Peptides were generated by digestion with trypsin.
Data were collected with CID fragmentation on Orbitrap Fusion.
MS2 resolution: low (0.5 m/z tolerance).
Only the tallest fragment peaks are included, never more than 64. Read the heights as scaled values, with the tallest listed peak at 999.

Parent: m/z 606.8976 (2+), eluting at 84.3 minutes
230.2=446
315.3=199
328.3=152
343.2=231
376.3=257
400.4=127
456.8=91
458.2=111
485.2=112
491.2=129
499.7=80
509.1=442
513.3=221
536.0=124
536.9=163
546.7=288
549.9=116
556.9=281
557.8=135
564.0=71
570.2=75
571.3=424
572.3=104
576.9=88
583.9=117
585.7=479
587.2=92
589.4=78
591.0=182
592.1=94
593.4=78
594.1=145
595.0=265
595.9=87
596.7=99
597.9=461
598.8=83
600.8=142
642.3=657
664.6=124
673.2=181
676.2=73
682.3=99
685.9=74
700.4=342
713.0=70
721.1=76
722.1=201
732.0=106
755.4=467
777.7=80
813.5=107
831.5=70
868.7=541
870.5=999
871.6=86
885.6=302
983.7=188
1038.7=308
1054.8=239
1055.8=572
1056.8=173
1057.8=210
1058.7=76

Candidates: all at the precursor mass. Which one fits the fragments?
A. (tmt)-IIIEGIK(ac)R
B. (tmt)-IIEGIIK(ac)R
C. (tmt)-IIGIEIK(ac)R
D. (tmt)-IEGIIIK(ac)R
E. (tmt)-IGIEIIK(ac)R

(tmt)-IGIEIIK(ac)R, labeled E. A count of matched b and y ions gives 7 for A, 10 for B, 10 for C, 8 for D and 12 for E.

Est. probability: 0.99
Marked peaks: 458.2 = y3; 571.3 = y4; 700.4 = y5; 813.5 = y6; 870.5 = y7; 343.2 = b1; 400.4 = b2; 513.3 = b3; 642.3 = b4; 755.4 = b5; 868.7 = b6; 1038.7 = b7; 682.3 = y5-H2O; 315.3 = a1; 485.2 = a3; 597.9 = precursor-H2O++; 572.3 = y4 isotope; 871.6 = y7 isotope